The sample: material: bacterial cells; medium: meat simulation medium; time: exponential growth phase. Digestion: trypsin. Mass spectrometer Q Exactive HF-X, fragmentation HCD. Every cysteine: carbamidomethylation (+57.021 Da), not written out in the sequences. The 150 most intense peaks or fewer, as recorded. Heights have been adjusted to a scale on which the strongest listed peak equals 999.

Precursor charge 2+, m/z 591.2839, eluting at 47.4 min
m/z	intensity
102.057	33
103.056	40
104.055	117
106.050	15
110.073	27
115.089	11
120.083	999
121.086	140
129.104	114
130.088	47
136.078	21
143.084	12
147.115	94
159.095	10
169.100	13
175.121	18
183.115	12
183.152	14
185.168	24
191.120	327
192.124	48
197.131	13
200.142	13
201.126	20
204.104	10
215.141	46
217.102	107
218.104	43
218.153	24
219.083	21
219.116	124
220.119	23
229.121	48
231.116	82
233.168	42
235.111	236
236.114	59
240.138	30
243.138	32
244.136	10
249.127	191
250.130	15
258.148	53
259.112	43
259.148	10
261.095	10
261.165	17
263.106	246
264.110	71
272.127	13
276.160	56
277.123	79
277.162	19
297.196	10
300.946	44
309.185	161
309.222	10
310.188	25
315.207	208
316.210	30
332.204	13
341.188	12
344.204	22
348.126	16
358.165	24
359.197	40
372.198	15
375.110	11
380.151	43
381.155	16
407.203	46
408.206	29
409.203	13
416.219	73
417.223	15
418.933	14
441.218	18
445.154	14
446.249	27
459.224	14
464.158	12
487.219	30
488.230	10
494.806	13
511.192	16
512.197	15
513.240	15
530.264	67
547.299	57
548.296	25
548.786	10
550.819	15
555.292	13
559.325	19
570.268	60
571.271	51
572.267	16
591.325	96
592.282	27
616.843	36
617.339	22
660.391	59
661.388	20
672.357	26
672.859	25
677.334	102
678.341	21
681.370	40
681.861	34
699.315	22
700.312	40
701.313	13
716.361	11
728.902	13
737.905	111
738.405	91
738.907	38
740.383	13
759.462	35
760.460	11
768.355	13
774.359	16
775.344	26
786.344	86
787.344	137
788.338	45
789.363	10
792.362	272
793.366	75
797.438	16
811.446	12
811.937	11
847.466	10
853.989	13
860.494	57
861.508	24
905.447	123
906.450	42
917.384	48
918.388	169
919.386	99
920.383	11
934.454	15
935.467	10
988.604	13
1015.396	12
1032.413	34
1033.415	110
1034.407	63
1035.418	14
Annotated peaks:
147.115 y1
359.197 y3
416.219 y4
530.264 y5
677.334 y6
792.362 y7
905.447 y8
277.123 b2
129.104 y1-H2O
130.088 y1-NH3
341.188 y3-H2O
513.240 y5-NH3
774.359 y7-H2O
259.112 b2-H2O
372.198 b3-H2O
102.057 a1
249.127 a2
120.083 Imm-F
121.086 Imm-F isotope
250.130 a2 isotope
417.223 y4 isotope
678.341 y6 isotope
793.366 y7 isotope
906.450 y8 isotope
Leading candidate: EFIDFNGPDK 99%
Calculated mass: 1180.5401 Da
Precursor mass error: +11.2 ppm
Matched intensity: 34%
Bonds covered: 7 of 9
Organism: Carnobacterium maltaromaticum
Further peaks fit a co-eluting peptide: FDMSEYMEK, charge 2, m/z 590.25; its peaks: b2 263.106, y2 276.160, y3 407.203, y4 570.268, y5 699.315, y6 786.344, y7 917.384, y8 1032.413